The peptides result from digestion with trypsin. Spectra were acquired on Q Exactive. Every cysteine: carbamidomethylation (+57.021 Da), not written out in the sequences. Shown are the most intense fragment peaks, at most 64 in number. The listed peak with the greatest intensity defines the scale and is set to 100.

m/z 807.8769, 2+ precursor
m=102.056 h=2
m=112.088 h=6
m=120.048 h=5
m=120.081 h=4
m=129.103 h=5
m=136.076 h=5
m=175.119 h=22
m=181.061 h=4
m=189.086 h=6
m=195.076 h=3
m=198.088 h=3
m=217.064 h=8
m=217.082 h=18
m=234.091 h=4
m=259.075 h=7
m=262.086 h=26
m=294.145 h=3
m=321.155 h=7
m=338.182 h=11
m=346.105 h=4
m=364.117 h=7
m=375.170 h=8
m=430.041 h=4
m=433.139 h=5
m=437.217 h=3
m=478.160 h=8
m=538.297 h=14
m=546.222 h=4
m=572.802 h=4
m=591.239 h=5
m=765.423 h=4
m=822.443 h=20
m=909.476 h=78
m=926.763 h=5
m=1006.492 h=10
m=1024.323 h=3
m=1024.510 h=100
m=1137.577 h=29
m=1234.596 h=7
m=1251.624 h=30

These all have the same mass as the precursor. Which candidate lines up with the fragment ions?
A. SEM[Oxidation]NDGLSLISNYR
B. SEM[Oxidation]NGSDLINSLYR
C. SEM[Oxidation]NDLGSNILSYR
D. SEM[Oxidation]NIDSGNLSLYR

Best fit: D
Matching b and y ions: 8 for A, 9 for B, 10 for C and 13 for D.

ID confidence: very strong
Peak assignments: 175.12 (y1 +R), 338.18 (y2 +Y), 538.30 (y4 +SL), 765.42 (y6 +NL), 822.44 (y7 +G), 909.48 (y8 +S), 1024.51 (y9 +D), 1137.58 (y10 +I), 1251.62 (y11 +N), 217.08 (b2 +SE), 364.12 (b3 +M[Oxidation]), 478.16 (b4 +N), 591.24 (b5 +I), 321.16 (y2-NH3), 1006.49 (y9-H2O), 1234.60 (y11-NH3), 346.11 (b3-H2O), 189.09 (a2), 234.09 (M[Oxidation]N-CO internal), 262.09 (M[Oxidation]N internal), 375.17 (M[Oxidation]NI internal), 102.06 (immonium E), 112.09 (immonium R-NH3), 136.08 (immonium Y)